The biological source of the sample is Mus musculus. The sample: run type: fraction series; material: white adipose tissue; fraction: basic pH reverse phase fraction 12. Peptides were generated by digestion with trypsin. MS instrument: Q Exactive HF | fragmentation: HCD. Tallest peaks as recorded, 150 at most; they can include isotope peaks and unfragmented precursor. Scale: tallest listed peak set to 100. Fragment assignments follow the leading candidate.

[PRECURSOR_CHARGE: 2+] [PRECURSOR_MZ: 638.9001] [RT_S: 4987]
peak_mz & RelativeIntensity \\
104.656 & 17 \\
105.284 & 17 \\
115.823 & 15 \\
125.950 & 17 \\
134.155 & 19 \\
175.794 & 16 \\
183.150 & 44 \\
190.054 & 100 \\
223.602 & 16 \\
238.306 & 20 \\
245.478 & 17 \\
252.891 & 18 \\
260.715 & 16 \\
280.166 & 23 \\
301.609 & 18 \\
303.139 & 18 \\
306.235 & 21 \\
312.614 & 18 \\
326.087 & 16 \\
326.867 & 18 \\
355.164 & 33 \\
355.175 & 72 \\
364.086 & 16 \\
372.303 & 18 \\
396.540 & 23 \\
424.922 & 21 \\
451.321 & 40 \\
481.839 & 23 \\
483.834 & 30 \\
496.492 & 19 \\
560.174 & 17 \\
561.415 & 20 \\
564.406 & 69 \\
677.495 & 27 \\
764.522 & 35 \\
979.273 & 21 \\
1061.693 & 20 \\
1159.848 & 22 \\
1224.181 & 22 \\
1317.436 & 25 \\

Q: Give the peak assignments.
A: y1 (451.321), y2 (564.406), y3 (677.495), y4 (764.522), b1 (190.054), b2 (303.139), reporter ion (134.155)

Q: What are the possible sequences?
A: {"(ac)-M(ox)LPLSLLK(tmtpro)": 0.99}

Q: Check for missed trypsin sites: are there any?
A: Zero missed sites.

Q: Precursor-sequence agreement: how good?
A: The calculated m/z is 638.8971, so the error is +4.7 ppm.